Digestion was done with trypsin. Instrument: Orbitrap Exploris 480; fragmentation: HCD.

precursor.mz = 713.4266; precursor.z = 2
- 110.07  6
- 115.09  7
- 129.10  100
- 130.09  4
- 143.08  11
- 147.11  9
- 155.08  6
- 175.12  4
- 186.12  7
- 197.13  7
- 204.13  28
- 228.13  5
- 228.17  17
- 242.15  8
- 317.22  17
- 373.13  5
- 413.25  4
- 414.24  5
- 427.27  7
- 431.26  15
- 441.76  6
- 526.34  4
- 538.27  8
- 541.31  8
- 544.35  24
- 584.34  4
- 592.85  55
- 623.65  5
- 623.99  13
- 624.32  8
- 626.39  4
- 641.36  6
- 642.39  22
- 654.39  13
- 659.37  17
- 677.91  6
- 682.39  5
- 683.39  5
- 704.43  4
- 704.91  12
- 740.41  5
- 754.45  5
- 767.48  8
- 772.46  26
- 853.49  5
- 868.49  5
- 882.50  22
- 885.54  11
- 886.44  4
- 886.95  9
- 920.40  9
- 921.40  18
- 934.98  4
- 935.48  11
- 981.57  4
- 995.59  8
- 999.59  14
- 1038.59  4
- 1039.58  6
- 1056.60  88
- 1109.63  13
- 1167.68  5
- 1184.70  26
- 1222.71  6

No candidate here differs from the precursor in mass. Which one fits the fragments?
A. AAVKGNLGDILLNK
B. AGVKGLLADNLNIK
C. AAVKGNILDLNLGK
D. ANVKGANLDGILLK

C, namely AAVKGNILDLNLGK. Matched b and y ions: 14 for A, 5 for B, 25 for C and 5 for D.

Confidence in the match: 0.99
Interpreted peaks: a2 (115.09), y1-18 (129.10), y1-17 (130.09), b2 (143.08), y1 (147.11), y2-18 (186.12), y2 (204.13), internal NI (228.13), internal VK (228.17), b3 (242.15), y3 (317.22), y4-18 (413.25), y4-17 (414.24), b5 (427.27), y4 (431.26), b9^2 (441.76), b6 (541.31), y5 (544.35), y11-17^2 (584.34), y11^2 (592.85), y6-18 (641.36), y12^2 (642.39), b7 (654.39), y6 (659.37), y13^2 (677.91), precursor-17^2 (704.91), y7-18 (754.45), b8 (767.48), y7 (772.46), b9 (882.50), y8 (885.54), y9-18 (981.57), b10 (995.59), y9 (999.59), y10-18 (1038.59), y10-17 (1039.58), y10 (1056.60), b11 (1109.63), y11-17 (1167.68), y11 (1184.70), b12 (1222.71)